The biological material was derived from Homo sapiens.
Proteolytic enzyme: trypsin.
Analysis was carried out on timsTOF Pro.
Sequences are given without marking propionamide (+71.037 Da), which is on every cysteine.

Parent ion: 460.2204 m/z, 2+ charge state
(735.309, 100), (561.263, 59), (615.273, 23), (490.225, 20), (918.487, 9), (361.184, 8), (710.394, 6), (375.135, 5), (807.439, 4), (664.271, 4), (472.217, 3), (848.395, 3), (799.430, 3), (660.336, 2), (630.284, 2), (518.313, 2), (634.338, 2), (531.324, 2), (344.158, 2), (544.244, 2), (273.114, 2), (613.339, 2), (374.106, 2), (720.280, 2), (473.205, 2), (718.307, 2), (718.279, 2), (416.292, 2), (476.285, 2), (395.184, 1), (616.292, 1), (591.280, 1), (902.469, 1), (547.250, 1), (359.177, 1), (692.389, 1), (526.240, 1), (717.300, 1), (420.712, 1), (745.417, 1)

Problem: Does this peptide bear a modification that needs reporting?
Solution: No, none to report.

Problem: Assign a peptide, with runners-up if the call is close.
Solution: ALCAEADR, 0.99

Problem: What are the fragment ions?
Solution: 344.158 y3-NH3 | 359.177 b3 | 361.184 y3 | 375.135 int CAE | 472.217 y4-H2O | 473.205 y4-NH3 | 490.225 y4 | 544.244 y5-NH3 | 561.263 y5 | 630.284 b6 | 717.300 y6-H2O | 718.279 y6-NH3 | 735.309 y6 | 848.395 y7

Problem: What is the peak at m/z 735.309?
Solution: m/z 735.309: y6, the last 6 residues (CAEADR), charge 1+.

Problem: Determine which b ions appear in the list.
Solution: b3 and b6.

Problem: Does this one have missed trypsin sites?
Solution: Zero.

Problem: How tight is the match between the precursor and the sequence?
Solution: Since the calculated m/z is 460.2187, the error works out to +3.6 ppm.